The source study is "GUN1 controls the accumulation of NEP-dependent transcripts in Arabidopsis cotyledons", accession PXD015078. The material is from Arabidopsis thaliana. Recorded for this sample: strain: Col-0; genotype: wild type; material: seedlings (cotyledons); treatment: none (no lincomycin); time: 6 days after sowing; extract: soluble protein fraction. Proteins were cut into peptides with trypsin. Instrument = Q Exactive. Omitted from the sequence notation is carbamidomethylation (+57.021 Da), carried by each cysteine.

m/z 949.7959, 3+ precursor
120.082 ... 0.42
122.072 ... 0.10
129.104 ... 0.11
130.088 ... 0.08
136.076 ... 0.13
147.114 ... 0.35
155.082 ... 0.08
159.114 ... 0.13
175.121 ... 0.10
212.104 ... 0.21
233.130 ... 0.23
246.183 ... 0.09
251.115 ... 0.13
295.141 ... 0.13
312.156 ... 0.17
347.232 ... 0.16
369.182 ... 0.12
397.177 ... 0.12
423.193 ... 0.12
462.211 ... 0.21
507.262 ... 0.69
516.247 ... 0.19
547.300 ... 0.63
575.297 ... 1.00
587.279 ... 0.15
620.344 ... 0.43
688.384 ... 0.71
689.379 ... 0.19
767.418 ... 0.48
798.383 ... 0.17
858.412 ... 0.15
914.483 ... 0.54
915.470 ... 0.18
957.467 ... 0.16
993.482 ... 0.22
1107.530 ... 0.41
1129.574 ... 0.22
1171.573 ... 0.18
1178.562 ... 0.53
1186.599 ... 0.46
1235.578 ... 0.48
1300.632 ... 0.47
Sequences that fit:
#1 HTGPGILS(+27.99)MANAGPNTNGSQFFICTVK [55%]
#2 HT(+27.99)GPGILSMANAGPNTNGSQFFICTVK [15%]
The peaks do not settle the modification site.
Ions assigned under the best match: y1 = 147.114; y2 = 246.183; y3 = 347.232; y4 = 507.262; y5 = 620.344; y6 = 767.418; y7 = 914.483; y9 = 1129.574; y10 = 1186.599; y11 = 1300.632; b10 = 993.482; b11 = 1107.530; b12 = 1178.562; b13 = 1235.578; y1-H2O = 129.104; y1-NH3 = 130.088; y14-NH3²⁺ = 798.383; internal GP = 155.082; internal PN = 212.104; Imm-F = 120.082